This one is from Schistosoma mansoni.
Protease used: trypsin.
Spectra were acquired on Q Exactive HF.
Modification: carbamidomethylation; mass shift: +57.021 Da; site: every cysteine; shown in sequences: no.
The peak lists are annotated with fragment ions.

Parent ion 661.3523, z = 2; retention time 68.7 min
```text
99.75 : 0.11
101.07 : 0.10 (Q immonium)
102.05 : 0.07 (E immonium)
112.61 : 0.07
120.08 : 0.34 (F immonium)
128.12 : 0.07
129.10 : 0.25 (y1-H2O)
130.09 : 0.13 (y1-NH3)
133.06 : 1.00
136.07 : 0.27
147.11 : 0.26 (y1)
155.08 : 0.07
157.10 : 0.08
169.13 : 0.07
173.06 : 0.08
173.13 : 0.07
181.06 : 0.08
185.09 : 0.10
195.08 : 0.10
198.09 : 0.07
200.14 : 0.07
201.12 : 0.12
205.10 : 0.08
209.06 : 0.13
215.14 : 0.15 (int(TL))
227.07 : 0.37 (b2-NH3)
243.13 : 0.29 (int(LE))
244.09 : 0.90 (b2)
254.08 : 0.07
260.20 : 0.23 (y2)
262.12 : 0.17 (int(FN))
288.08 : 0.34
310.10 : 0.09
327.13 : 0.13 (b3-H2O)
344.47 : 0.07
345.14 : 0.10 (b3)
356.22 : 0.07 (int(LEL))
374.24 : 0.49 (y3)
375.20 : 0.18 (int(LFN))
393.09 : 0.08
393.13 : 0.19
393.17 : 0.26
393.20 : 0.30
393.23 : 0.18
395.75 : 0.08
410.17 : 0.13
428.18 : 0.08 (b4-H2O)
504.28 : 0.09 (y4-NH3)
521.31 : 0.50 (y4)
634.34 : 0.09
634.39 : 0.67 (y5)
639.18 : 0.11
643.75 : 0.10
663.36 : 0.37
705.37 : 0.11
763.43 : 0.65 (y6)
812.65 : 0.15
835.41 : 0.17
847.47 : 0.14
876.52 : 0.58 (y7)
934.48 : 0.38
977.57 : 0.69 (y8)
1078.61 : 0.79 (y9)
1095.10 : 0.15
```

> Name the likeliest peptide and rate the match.
DQTTLELFNIK
Chance of being right: 99%